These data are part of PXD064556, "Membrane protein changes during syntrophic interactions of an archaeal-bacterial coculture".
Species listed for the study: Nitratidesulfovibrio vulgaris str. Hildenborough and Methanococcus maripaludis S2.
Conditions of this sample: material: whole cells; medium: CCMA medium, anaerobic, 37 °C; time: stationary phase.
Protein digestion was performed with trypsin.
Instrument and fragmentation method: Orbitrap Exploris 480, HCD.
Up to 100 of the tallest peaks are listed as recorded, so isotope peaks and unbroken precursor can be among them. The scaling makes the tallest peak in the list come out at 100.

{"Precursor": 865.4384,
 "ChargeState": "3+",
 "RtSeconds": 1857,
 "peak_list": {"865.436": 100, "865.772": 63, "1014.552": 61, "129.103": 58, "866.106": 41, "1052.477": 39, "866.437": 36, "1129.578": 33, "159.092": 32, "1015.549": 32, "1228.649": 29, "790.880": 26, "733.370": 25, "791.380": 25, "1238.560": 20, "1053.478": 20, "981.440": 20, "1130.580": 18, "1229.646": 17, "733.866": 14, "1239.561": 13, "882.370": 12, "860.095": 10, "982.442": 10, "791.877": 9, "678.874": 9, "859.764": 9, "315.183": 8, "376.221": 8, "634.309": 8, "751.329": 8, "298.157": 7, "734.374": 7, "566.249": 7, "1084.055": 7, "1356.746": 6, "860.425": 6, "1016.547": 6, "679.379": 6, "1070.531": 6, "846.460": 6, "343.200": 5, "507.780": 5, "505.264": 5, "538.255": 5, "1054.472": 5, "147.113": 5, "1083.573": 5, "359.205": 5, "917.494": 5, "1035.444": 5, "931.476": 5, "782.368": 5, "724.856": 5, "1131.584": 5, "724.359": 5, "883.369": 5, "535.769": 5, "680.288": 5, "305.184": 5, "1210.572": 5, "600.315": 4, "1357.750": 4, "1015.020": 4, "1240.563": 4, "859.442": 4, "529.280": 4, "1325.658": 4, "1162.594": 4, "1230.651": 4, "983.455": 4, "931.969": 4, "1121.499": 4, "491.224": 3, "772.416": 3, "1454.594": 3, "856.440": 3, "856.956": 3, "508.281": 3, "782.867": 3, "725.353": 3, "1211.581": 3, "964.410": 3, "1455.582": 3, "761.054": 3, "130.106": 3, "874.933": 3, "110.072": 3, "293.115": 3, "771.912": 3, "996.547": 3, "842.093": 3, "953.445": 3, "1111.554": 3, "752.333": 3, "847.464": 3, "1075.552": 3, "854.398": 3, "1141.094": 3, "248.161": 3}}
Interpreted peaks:
m/z 147.11: y1 +K
m/z 248.16: y2 +T
m/z 305.18: y3 +G
m/z 376.22: y4 +A
m/z 505.26: y5 +E
m/z 634.31: y6 +E
m/z 733.37: y7 +V
m/z 846.46: y8 +I
m/z 917.49: y9 +A
m/z 1014.55: y10 +P
m/z 507.78: y10^2
m/z 1129.58: y11 +D
m/z 1228.65: y12 +V
m/z 1356.75: y13 +K
m/z 678.87: y13^2
m/z 771.91: y14^2 +W
m/z 1015.02: y19^2
m/z 566.25: b5
m/z 680.29: b6 +N
m/z 751.33: b7 +A
m/z 882.37: b8 +M
m/z 981.44: b9 +V
m/z 491.22: b9^2
m/z 1052.48: b10 +A
m/z 1238.56: b11 +W
m/z 790.88: b14^2 +KVD
m/z 874.93: b16^2 +PA
m/z 931.48: b17^2 +I
m/z 129.10: y1-H2O
m/z 996.55: y10-H2O
m/z 964.41: b9-NH3
m/z 1035.44: b10-NH3
m/z 724.36: b13-H2O^2
m/z 724.86: b13-NH3^2
m/z 782.37: b14-NH3^2
m/z 538.26: a5
m/z 953.45: a9
m/z 859.44: p-H2O^3
m/z 859.76: p-NH3^3
m/z 865.44: p^3
m/z 315.18: int WK
m/z 343.20: int KVD
m/z 529.28: int WKVD
m/z 110.07: imm(H)
m/z 159.09: imm(W)
m/z 130.11: y1-H2O isotope
m/z 508.28: y10^2 isotope
m/z 679.38: y13^2 isotope
m/z 725.35: b13-NH3^2 isotope
m/z 734.37: y7 isotope
m/z 752.33: b7 isotope
m/z 772.42: y14^2 isotope
m/z 782.87: b14-NH3^2 isotope
m/z 791.38: b14^2 isotope
m/z 791.88: b14^2 2nd isotope
m/z 847.46: y8 isotope
m/z 860.10: p-NH3^3 isotope
m/z 860.43: p-NH3^3 2nd isotope
m/z 865.77: p^3 isotope
m/z 866.11: p^3 2nd isotope
m/z 866.44: p^3 3rd isotope
m/z 883.37: b8 isotope
m/z 982.44: b9 isotope
m/z 1015.55: y10 isotope
m/z 1016.55: y10 2nd isotope
m/z 1053.48: b10 isotope
m/z 1054.47: b10 2nd isotope
m/z 1130.58: y11 isotope
m/z 1131.58: y11 2nd isotope
m/z 1229.65: y12 isotope
m/z 1230.65: y12 2nd isotope
m/z 1239.56: b11 isotope
m/z 1240.56: b11 2nd isotope
m/z 1357.75: y13 isotope
Shortlist:
- AGWNHNAMVAWKVDPAIVEEAGTK, high
PTMs: none; Molecular formula: C116H176N32O34S; Share of listed intensity explained: 90%; Backbone bonds with an ion: 19 of 23; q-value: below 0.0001; Protein match: Siroheme decarboxylase beta subunit (ahbB, Q725I2); Precursor neutral mass: 2593.293 Da